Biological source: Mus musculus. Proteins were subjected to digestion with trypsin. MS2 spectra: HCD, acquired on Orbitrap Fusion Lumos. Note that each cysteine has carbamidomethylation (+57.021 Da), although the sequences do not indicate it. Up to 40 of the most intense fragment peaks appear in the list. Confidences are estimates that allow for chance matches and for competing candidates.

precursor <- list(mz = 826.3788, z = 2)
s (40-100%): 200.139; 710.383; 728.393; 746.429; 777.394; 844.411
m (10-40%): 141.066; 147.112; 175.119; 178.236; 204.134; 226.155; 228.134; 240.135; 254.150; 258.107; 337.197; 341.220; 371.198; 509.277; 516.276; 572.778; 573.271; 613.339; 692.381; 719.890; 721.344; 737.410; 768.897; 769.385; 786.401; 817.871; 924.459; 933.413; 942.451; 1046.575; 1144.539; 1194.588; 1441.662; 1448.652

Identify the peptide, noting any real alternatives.
* NIVT[+79.9663]PRT[+79.9663]PPPSQGK, strong

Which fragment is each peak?
- y1, 147.112
- a2, 200.139
- y2, 204.134
- b2, 228.134
- y5, 516.276
- y10^2, 572.778
- y7, 710.383
- prec-98^2, 777.394
- prec-17^2, 817.871
- b7-98, 844.411
- y10-98, 1046.575
- y10, 1144.539

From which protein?
Myelin basic protein (Mbp, P04370), residues 223 to 236.